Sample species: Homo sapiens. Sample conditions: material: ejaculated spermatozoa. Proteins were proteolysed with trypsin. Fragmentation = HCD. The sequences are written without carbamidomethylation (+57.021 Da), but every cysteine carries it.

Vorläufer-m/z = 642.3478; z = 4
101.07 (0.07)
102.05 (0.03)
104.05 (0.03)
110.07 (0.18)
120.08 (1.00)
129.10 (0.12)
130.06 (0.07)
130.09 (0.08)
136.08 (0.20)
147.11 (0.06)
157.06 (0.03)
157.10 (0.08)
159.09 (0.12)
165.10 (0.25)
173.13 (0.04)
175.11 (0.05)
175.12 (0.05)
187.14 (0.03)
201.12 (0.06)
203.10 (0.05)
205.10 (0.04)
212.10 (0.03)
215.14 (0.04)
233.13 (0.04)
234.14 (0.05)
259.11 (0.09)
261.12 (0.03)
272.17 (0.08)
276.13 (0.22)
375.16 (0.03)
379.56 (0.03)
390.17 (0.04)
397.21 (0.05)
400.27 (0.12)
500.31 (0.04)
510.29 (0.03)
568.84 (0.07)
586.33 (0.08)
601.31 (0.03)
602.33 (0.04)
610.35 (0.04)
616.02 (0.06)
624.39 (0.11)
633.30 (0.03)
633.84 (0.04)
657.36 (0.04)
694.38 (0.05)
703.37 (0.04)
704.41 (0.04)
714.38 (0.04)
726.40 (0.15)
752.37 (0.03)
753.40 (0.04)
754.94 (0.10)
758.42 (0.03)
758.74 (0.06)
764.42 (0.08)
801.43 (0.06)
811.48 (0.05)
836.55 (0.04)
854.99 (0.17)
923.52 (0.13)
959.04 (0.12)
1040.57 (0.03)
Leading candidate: FQNPYAHSLTSALHYLVPVRPR
ID confidence: 0.99
PTMs: none; Molecular formula: C119H180N34O30; Theoretical neutral mass: 2565.3605 Da; Explained intensity: 64%; Bond coverage: 15 of 21; Organism: Homo sapiens; Observed mass: 2565.362 Da; Residues whose order the peaks leave open: F1-Q2, S11-L13, L16-V17, P18-R20
Identified fragments:
101.07: immonium Q
110.07: immonium H
120.08: immonium F
136.08: immonium Y
173.13: SL-CO internal
175.12: y1+
187.14: LT-CO internal
201.12: SL internal
212.10: NP internal
215.14: LT internal
233.13: PY-CO internal
259.11: b2-NH3+
261.12: PY internal
272.17: y2+
276.13: b2+
375.16: NPY internal
379.56: y9+++
390.17: b3+
500.31: y8++
568.84: y9++
616.02: y16+++
624.39: y5+
704.41: y12++
726.40: y19+++
754.94: y13++
764.42: y20+++
811.48: y14++
836.55: y7+
854.99: y15++
923.52: y16++
959.04: y17++
1040.57: y18++